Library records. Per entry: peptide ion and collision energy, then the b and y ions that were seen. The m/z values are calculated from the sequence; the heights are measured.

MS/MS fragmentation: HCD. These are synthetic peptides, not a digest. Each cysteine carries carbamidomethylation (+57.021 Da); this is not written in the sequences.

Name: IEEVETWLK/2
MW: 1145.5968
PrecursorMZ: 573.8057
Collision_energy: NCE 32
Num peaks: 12
147.113 200 y1
243.134 899 b2
260.197 150 y2
372.177 190 b3
446.276 200 y3
471.245 30 b4
547.324 260 y4
600.288 40 b5
676.366 340 y5
775.435 370 y6
904.477 999 y7
1033.520 599 y8

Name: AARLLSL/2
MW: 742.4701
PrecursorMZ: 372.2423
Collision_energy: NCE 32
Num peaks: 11
132.102 999 y1
143.081 80 b2
219.134 649 y2
263.179 20 b5++
299.183 779 b3
306.695 30 b6++
412.267 629 b4
525.351 859 b5
601.403 180 y5
612.383 639 b6
672.440 160 y6

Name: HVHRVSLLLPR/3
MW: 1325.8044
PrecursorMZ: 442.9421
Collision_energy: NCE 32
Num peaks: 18
175.119 70 y1
237.135 170 b2
265.651 40 b4++
272.172 70 y2
358.701 40 b6++
385.256 60 y3
415.243 50 b7++
471.785 50 b8++
477.316 50 y8++
498.340 90 y4
528.327 20 b9++
545.846 999 y9++
595.380 779 y10++
611.424 40 y5
698.456 80 y6
797.524 80 y7
829.479 20 b7
942.563 20 b8